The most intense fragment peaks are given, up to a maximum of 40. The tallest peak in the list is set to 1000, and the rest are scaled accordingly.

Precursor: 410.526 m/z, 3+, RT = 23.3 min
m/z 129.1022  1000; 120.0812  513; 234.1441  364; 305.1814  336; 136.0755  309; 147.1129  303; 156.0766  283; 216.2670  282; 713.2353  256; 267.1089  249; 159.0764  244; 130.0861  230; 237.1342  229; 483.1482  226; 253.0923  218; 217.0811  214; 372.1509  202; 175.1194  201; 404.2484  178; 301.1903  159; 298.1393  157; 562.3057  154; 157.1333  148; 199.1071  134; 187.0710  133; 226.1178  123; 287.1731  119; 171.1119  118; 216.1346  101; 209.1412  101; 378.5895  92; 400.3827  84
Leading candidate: TEHDDDLVASK, probability 99%
Modified residues: none; Formula: C50H80N14O22; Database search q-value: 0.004
Peak annotations:
129.1022: y1-H2O+
130.0861: y1-NH3+
147.1129: y1+
216.1346: y2-H2O+
234.1441: y2+
287.1731: y3-H2O+
305.1814: y3+
404.2484: y4+
483.1482: int(HDDD)
713.2353: b6+

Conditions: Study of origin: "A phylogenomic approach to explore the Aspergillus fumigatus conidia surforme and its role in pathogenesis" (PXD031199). Enzyme: trypsin. Mass spectrometer: Q Exactive HF.